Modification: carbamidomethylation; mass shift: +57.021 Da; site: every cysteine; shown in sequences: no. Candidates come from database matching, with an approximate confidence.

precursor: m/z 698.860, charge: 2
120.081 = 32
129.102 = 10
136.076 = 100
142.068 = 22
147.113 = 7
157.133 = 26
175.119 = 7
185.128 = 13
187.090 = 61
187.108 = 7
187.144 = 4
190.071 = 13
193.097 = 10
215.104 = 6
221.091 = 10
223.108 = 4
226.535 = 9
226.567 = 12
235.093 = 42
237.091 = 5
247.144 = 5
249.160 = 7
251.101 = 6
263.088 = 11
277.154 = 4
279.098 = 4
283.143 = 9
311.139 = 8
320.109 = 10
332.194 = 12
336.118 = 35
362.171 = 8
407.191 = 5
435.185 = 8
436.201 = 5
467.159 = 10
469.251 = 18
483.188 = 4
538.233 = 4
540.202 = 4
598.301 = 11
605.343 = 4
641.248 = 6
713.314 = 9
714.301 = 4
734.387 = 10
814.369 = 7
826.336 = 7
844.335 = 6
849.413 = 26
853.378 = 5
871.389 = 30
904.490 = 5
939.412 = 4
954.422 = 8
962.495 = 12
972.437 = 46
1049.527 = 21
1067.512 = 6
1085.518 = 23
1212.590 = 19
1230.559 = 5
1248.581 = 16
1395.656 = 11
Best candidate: AIYSIDEMSVIR, 0.99
Explained intensity: 27% | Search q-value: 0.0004 | Species: Fervidobacterium pennivorans | Order not fixed by the main ion series: A1-I2, M8-I11
Peak assignments: y1 (175.119) | y5 (605.343) | y6 (734.387) | y7 (849.413) | y8 (962.495) | y9 (1049.527) | y10 (1212.590) | b2 (185.128) | a2 (157.133) | imm. Y (136.076)
Further peaks fit a co-eluting peptide: MMGYDVFYLTGTDEHGQK (3+, m/z 697.98): y1 (147.113) | b2 (263.088) | b3 (320.109) | y3 (332.194) | y4 (469.251) | y7 (814.369) | b7 (844.335) | y8 (871.389) | y9 (972.437) | y10 (1085.518) | y11 (1248.581) | y12 (1395.656)

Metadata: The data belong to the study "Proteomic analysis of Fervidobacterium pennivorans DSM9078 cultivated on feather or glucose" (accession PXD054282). This sample is of Fervidobacterium pennivorans DSM 9078 origin. Cleavage enzyme: trypsin. The instrument in this experiment was Orbitrap Exploris 480.